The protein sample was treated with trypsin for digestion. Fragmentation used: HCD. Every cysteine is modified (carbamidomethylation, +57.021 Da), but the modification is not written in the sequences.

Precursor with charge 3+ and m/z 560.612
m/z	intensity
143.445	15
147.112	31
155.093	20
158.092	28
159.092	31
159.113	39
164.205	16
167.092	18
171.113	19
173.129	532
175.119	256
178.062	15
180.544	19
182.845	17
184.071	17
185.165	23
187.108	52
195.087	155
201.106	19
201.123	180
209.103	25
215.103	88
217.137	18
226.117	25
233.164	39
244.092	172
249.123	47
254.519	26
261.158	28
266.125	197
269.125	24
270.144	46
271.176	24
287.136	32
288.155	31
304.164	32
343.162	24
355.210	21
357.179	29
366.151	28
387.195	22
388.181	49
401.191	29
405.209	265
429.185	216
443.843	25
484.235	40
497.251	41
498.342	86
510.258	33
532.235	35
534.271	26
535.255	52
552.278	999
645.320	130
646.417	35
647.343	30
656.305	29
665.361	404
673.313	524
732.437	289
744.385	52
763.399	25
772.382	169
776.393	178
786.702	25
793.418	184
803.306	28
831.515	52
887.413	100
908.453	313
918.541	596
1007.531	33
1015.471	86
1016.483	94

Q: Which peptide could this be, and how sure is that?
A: GHAYMLVDQIFTER
Posterior probability: 99%

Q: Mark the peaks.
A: y(1) (175.119), y(2) (304.164), y(3) (405.209), y(4) (552.278), y(5) (665.361), y(6) (793.418), y(7) (908.453), b(2) (195.087), b(3) (266.125), b(4) (429.185), b(6) (673.313), b(7) (772.382), b(8) (887.413), b(9) (1015.471), y(1)-NH3 (158.092), y(2)-NH3 (287.136), y(3)-H2O (387.195), y(3)-NH3 (388.181), y(4)-H2O (534.271), y(4)-NH3 (535.255), y(5)-H2O (647.343), y(6)-NH3 (776.393), a(2) (167.092), a(4) (401.191), a(6) (645.320), a(7) (744.385), int(VD-CO) (187.108), int(HA) (209.103), int(VD) (215.103), int(IF-CO) (233.164), int(DQ) (244.092), int(FT) (249.123), int(IF) (261.158), int(VDQ) (343.162), int(DQI) (357.179), int(AYM) (366.151)
Likely co-fragmented peptide: TVSVSFPIIR/2 at m/z 559.83, with b(2) (201.123), b(3) (288.155), y(4) (498.342), y(6) (732.437), y(8) (918.541)